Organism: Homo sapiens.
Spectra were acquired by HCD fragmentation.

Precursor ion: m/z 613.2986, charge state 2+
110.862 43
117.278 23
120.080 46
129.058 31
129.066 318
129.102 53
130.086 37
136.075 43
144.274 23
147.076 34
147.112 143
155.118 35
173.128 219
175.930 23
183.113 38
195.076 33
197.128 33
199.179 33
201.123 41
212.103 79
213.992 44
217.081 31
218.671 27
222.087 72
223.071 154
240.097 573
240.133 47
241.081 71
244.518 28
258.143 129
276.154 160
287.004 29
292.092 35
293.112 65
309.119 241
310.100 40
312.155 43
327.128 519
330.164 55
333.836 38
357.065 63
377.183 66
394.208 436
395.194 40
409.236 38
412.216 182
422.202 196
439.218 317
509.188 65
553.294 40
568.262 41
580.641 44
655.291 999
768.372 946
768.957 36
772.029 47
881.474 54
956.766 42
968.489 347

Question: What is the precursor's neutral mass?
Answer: 1224.583 Da [(m/z − 1.00728) × 2].

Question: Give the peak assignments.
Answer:
- y1 +K, 147.112
- y2 +E, 276.154
- y3 +Y, 439.218
- y4 +E, 568.262
- y5 +S, 655.291
- y6 +I, 768.372
- y8 +SI, 968.489
- y1-H2O, 129.102
- y1-NH3, 130.086
- y2-H2O, 258.143
- b2-H2O, 240.097
- b2-NH3, 241.081
- b3-H2O, 327.128
- b5-H2O, 553.294
- internal SI-CO, 173.128
- internal SI-H2O, 183.113
- internal SI, 201.123
- internal SE, 217.081
- internal EY, 293.112
- internal ISE-H2O, 312.155
- internal ISE, 330.164
- internal SEYE, 509.188
- immonium Y, 136.075

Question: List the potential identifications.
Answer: EQSIISEYEK, secure